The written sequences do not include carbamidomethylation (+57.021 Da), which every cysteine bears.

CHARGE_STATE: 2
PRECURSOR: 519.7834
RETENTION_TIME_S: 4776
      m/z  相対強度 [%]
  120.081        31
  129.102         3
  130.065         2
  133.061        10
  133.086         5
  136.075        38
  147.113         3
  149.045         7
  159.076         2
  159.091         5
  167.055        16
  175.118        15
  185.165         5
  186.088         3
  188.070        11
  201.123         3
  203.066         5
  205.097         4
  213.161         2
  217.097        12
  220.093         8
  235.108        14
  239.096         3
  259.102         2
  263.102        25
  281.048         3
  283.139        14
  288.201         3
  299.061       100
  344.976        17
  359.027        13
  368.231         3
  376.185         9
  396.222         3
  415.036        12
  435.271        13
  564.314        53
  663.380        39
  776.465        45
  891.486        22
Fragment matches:
ion	m/z
imm. F	120.081
y1	175.118
int LV-CO	185.165
int LV	213.161
a2	235.108
b2	263.102
y2	288.201
b3	376.185
y3	435.271
y4	564.314
y5	663.380
y6	776.465
y7	891.486
Peptide matches:
1. FDLVEFLR, probability 0.99
Molecular formula: C50H75N11O13
Error: -2.2 ppm
Intensity explained: 48%
Cleavages seen: 7 of 7
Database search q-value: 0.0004
Measured neutral mass: 1037.552 Da
Order taken from the database: none

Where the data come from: Enzyme used for proteolysis: trypsin. These are HCD spectra acquired on Q Exactive.